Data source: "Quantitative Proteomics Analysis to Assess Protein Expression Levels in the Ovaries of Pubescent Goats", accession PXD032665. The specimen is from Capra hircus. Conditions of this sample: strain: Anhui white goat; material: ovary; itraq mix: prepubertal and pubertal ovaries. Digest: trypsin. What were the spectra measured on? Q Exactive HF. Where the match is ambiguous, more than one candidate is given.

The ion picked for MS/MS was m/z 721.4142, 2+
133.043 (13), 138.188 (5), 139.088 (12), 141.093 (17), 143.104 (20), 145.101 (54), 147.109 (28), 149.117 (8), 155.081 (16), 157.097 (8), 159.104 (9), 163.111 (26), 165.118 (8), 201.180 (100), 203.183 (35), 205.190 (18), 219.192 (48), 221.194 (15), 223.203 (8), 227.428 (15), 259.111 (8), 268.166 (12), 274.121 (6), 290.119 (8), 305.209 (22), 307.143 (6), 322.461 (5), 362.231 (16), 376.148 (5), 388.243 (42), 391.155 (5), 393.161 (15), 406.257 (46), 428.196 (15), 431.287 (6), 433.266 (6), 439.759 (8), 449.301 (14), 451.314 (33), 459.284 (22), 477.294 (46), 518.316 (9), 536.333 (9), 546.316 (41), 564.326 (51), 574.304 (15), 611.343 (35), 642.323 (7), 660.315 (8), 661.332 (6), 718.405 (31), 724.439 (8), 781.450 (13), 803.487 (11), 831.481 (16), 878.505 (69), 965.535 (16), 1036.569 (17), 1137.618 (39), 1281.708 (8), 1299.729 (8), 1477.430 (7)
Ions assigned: y(1) (451.314), y(2) (611.343), y(3) (724.439), y(4) (781.450), y(5) (878.505), y(5)²⁺ (439.759), y(6) (965.535), y(7) (1036.569), b(1) (406.257), b(2) (477.294), b(3) (564.326), b(5) (718.405), b(6) (831.481), b(2)-H2O (459.284), b(3)-H2O (546.316), a(2) (449.301), a(3) (536.333), a(6) (803.487), internal-PGL (268.166), internal-PGLC(+57.02) (428.196), imm(C(cam)) (133.043), intact tag (305.209)
What it could be:
* (+304.21)-TASPGLC(+57.02)K(+304.21) 99%
PTMs: an iTRAQ 8-plex tag on the N-terminus, carbamidomethylation on C7 and an iTRAQ 8-plex tag on K8
Molecular formula: C48[13C]14H108N16[15N]2O18S
Mass error: -5.7 ppm
Matched intensity: 44%
Cleavages seen: 7 of 7
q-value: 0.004
Protein match: Inositol-3-phosphate synthase 1 (ISYNA1, A0A452FRH9)
Location: 521-528
Organism: Capra hircus
Observed mass: 1440.814 Da
Cleavage: one end was not made by the enzyme
Order taken from the database: none